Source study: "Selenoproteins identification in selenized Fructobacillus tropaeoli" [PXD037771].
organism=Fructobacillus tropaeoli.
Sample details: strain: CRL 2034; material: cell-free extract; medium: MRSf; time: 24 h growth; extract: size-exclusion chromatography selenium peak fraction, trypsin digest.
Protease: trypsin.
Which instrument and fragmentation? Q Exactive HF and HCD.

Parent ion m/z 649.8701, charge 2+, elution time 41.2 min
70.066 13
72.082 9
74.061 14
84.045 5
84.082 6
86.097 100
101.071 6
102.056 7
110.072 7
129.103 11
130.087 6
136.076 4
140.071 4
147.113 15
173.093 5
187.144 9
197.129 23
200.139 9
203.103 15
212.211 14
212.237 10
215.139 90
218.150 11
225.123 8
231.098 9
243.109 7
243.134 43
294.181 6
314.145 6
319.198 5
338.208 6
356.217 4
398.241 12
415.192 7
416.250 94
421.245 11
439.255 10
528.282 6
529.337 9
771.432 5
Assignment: EILTANQIPTAK
Reliability: 99%
Runners-up: -
Modifications: none
Precursor error: +1.1 ppm
Intensity explained: 80%
Bond coverage: 8 of 11
Assignments: Imm-L/I at 86.10 | y4 at 416.25 | a2 at 215.14 | b2 at 243.13 | y1 at 147.11 | Imm-T at 74.06 | Imm-P at 70.07 | y4-18 at 398.24 | y1-18 at 129.10 | y2 at 218.15 | b4-18 at 439.26 | y5 at 529.34 | y2-18 at 200.14 | b2-18 at 225.12 | NQ internal at 243.11 | TANQ internal at 415.19 | a1 at 102.06 | ANQ internal at 314.15 | Imm-Q at 101.07 | b3-18 at 338.21 | Imm-K-17 at 84.08 | y1-17 at 130.09 | y7 at 771.43 | Imm-E-18 at 84.05 | y3 at 319.20 | TA internal at 173.09 | b3 at 356.22